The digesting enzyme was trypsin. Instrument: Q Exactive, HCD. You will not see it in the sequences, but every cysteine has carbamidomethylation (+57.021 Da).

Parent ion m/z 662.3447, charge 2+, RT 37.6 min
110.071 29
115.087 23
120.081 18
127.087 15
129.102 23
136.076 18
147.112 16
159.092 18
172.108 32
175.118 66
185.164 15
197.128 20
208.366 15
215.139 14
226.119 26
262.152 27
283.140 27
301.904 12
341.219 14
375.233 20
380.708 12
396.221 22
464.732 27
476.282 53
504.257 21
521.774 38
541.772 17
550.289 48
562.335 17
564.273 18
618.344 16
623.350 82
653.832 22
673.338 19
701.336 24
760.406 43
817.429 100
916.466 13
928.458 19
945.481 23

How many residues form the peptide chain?
The peptide is 12 residues long.

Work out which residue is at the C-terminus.
Arginine, symbol R.

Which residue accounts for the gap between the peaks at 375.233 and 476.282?
Subtraction gives 101.049, which matches the residue mass of threonine (T) (101.048).

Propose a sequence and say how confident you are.
[-17.0265]-QIGPQGHFTLSR - secure

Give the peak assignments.
175.12 (y1 +R), 262.15 (y2 +S), 375.23 (y3 +L), 476.28 (y4 +T), 623.35 (y5 +F), 760.41 (y6 +H), 380.71 (y6++), 817.43 (y7 +G), 945.48 (y8 +Q), 521.77 (y9++ +P), 550.29 (y10++ +G), 564.27 (b6), 701.34 (b7 +H), 928.46 (y8-NH3), 464.73 (y8-NH3++), 541.77 (y10-NH3++), 197.13 (a2), 673.34 (a7), 653.83 (parent-NH3++), 215.14 (int(TL)), 226.12 (int(PQ)), 283.14 (int(GPQ)), 396.22 (int(IGPQ)), 110.07 (imm H), 120.08 (imm F)

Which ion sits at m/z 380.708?
The signal at m/z 380.708 is annotated y6++: the last 6 residues (HFTLSR), charge 2+.

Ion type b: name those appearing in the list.
b6 and b7.

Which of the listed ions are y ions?
y1, y2, y3, y4, y5, y6, y7, y8, y9 and y10.